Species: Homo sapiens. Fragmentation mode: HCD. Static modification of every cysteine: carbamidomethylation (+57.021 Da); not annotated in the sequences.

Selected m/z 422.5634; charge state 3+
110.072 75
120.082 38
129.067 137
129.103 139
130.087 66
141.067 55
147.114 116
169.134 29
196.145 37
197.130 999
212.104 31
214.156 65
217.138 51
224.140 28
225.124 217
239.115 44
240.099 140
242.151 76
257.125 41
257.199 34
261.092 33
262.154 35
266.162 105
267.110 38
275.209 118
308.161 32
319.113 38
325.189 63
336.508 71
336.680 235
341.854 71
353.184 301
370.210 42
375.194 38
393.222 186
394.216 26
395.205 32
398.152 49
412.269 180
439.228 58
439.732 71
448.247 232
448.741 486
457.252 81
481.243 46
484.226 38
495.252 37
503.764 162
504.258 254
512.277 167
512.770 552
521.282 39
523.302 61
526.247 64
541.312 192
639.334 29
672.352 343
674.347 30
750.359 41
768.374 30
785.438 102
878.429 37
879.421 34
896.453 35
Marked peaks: 197.13 -> a(2)+, 512.77 -> y(8)-NH3++, 448.74 -> y(7)-NH3++, 672.35 -> y(5)+, 353.18 -> b(3)+, 336.68 -> y(5)++, 448.25 -> y(7)-H2O++, 225.12 -> b(2)+, 541.31 -> y(4)+, 393.22 -> y(6)++, 412.27 -> y(3)+, 512.28 -> y(8)-H2O++, 129.10 -> y(1)-H2O+, 275.21 -> y(2)+, 147.11 -> y(1)+, 266.16 -> HK internal, 785.44 -> y(6)+, 457.25 -> y(7)++, 242.15 -> LQ internal, 110.07 -> immonium H, 130.09 -> y(1)-NH3+, 214.16 -> LQ-CO internal, 526.25 -> MEHK internal, 325.19 -> a(3)+, 523.30 -> y(4)-H2O+, 398.15 -> MEH internal, 481.24 -> b(4)+, 239.12 -> EH-CO internal, 370.21 -> LQQ internal, 257.13 -> QQ internal, 521.28 -> y(8)++, 267.11 -> EH internal, 262.15 -> y(4)-H2O++, 257.20 -> y(2)-H2O+, 261.09 -> ME internal, 395.21 -> EHK internal
Top candidate: [Gln->pyro-Glu]-QLQQIMEHKK - confident
PTMs: cyclisation to pyroglutamate on the N-terminus
From protein: Snurportin-1 (SNUPN, O95149)
Organism: Homo sapiens
Observed mass: 1264.668 Da